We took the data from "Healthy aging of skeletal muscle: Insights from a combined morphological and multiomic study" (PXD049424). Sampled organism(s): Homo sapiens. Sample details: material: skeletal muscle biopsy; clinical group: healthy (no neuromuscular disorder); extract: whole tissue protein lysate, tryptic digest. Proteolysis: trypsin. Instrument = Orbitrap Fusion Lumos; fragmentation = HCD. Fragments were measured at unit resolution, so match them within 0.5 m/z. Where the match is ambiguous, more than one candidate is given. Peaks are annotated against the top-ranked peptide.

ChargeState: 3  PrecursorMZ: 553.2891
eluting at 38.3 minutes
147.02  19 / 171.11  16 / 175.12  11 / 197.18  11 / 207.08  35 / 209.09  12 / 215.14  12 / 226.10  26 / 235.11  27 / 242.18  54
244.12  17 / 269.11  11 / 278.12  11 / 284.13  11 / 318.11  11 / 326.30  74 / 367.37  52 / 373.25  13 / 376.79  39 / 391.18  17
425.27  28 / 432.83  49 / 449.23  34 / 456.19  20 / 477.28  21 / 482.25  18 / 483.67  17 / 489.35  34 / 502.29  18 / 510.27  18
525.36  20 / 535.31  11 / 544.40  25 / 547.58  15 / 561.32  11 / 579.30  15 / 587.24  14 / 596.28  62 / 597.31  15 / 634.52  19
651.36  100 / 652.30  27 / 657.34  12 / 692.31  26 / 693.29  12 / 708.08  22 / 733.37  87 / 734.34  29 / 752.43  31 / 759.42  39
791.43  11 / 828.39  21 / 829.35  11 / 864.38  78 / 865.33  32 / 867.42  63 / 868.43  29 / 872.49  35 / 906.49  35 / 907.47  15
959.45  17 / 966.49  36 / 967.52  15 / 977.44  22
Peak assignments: y1 +R = 175.12; y3 +HL = 425.27; y5 +PE = 651.36; y5^2 = 326.30; y6 +T = 752.43; y6^2 = 376.79; y7 +D = 867.42; y8 +V = 966.49; y8^2 = 483.67; y11^2 +TSI = 634.52; y12^2 +F = 708.08; b2 +DK = 244.12; b3 +F = 391.18; b5 +TS = 579.30; b6 +I = 692.31; b7 +V = 791.43; b8 +D = 906.49; b2-H2O = 226.10; b13-H2O^2 = 733.37; p-H2O^3 = 547.58; y5 13C = 652.30; b6 13C = 693.29; y7 13C = 868.43; b8 13C = 907.47; y8 13C = 967.52
Best match: DKFTSIVDTPEHLR
Confidence: confident
PTMs: none; Molecular formula: C73H116N20O24; Monoisotopic mass: 1656.8471 Da; Error: -1.0 ppm; Protein match: Nebulin (NEB, P20929); Protein's organism: Homo sapiens